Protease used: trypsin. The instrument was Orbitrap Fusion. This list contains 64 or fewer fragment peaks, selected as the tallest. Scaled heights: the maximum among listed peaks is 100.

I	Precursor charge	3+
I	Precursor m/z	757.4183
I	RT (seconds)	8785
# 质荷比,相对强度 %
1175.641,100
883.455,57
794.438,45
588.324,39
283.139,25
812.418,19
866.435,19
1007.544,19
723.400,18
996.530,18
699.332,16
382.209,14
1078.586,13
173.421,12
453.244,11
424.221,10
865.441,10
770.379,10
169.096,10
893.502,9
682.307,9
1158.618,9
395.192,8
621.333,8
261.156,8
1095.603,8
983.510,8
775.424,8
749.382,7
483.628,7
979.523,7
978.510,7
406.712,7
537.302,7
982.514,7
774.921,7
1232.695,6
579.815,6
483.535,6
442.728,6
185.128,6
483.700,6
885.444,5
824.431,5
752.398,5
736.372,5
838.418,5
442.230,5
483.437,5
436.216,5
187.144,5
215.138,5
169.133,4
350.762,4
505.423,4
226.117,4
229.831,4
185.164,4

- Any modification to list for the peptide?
  Nope.

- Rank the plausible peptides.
  IANGDLDIALVPANVASVLYNK
Confidence in the match: 99%

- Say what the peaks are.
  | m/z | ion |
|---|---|
| 169.096 | PA internal |
| 185.128 | b2 |
| 261.156 | y2 |
| 283.139 | PAN internal |
| 382.209 | VPAN internal |
| 424.221 | y3 |
| 453.244 | PANVA internal |
| 537.302 | y4 |
| 579.815 | y11-NH3^2 |
| 588.324 | y11^2 |
| 682.307 | b7-NH3 |
| 699.332 | b7 |
| 723.400 | y6 |
| 794.438 | y7 |
| 812.418 | b8 |
| 865.441 | b9-H2O |
| 866.435 | b9-NH3 |
| 883.455 | b9 |
| 893.502 | y8 |
| 978.510 | b10-H2O |
| 979.523 | b10-NH3 |
| 996.530 | b10 |
| 1007.544 | y9 |
| 1078.586 | y10 |
| 1095.603 | b11 |
| 1158.618 | y11-NH3 |
| 1175.641 | y11 |

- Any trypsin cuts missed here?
  None present.